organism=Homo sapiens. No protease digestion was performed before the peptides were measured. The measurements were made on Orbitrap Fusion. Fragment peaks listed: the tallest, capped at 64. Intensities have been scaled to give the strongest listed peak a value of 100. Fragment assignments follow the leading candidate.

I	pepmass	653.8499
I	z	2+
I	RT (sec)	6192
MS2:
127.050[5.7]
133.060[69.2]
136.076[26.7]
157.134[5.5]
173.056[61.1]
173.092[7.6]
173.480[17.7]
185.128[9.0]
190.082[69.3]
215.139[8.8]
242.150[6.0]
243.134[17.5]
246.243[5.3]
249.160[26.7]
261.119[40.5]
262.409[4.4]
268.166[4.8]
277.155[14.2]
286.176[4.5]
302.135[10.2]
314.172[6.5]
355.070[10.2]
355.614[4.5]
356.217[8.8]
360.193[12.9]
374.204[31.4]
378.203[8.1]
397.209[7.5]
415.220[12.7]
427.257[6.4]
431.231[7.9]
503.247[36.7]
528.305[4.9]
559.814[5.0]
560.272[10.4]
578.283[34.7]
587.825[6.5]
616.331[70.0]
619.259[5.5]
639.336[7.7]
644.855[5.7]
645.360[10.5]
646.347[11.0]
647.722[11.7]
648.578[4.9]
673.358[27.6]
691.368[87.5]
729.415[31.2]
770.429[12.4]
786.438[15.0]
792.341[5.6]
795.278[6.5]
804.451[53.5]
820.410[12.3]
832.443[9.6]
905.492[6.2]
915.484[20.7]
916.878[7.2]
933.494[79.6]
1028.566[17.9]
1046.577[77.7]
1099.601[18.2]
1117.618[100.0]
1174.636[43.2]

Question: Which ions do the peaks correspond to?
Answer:
y1 +N	133.060
y2 +G	190.082
y3 +A	261.119
y4 +L	374.204
y5 +E	503.247
y6 +L	616.331
y7 +I	729.415
b2 +YL	277.155
b3 +T	378.203
b5 +AE	578.283
b6 +I	691.368
b7 +L	804.451
b8 +E	933.494
b9 +L	1046.577
b10 +A	1117.618
b11 +G	1174.636
y2-NH3	173.056
b3-H2O	360.193
b4-H2O	431.231
b5-H2O	560.272
b6-H2O	673.358
b7-H2O	786.438
b8-H2O	915.484
b9-H2O	1028.566
b10-H2O	1099.601
a2	249.160
int(LA-CO)	157.134
int(TA)	173.092
int(LA)	185.128
int(LT)	215.139
int(LAG)	242.150
int(EI)	243.134
int(LTA-H2O)	268.166
int(LTA)	286.176
int(TAE)	302.135
int(AEI)	314.172
int(EIL)	356.217
int(LTAE)	415.220
int(AEIL)	427.257
imm(Y)	136.076

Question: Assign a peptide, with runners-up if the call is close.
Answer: YLTAEILELAGN (secure)

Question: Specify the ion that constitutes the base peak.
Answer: It is b10 at m/z 1117.618: the first 10 residues (YLTAEILELA), charge 1+.

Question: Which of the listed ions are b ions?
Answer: b2, b3, b5, b6, b7, b8, b9, b10 and b11.